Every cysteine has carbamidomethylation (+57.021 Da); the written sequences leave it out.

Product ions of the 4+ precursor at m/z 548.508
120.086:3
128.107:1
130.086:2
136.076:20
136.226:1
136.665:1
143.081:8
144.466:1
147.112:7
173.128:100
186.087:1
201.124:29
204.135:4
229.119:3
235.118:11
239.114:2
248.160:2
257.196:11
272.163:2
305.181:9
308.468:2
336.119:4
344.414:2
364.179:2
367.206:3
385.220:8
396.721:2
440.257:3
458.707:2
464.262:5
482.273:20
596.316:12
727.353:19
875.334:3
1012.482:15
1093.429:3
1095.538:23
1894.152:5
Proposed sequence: SLAADNDKNSYGDLMNPHTK [probable, 90%]
Modifications: none; Matched intensity: 78%; Cleavages seen: 9 of 19; Species: Plasmodium falciparum; Precursor neutral mass: 2190.003 Da; Termini: one end was not made by the enzyme; Order not fixed by the main ion series: S1-L2, A4-Y11, G12-L14
Assignments:
130.086,y1-NH3
136.076,Y immonium
143.081,int. AA
147.112,y1
173.128,a2
201.124,b2
229.119,int. DL
235.118,int. PH
239.114,int. HT
248.160,y2
272.163,b3
336.119,int. YGD
364.179,y6++
367.206,y3-H2O
385.220,y3
464.262,y4-H2O
482.273,y4
596.316,y5
727.353,y6
1012.482,y9

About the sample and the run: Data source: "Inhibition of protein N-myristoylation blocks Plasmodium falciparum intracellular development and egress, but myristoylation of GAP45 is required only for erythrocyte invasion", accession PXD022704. Source species: Plasmodium falciparum 3D7. The study tests how inhibiting N-myristoyltransferase with IMP-1002 during schizogony affects protein myristoylation in synchronized blood-stage Plasmodium falciparum. Parasites were metabolically labelled with the myristic acid analogue YnMyr for 11 hours (34 to 45 hours post-invasion) in the presence of IMP-1002 or DMSO. Labelled proteins were click-tagged, enriched on neutravidin and quantified label-free, with 3 biological replicates each injected 3 times. Sample conditions: strain: 3D7; material: schizont-stage parasites (saponin-lysed infected erythrocytes); treatment: vehicle (DMSO); time: 11 hours labelling, 34 to 45 hours post-invasion; medium: RPMI 1640 with Albumax II; extract: YnMyr-labelled proteins, neutravidin enriched. Protein digestion was performed with trypsin. Instrument = Q Exactive.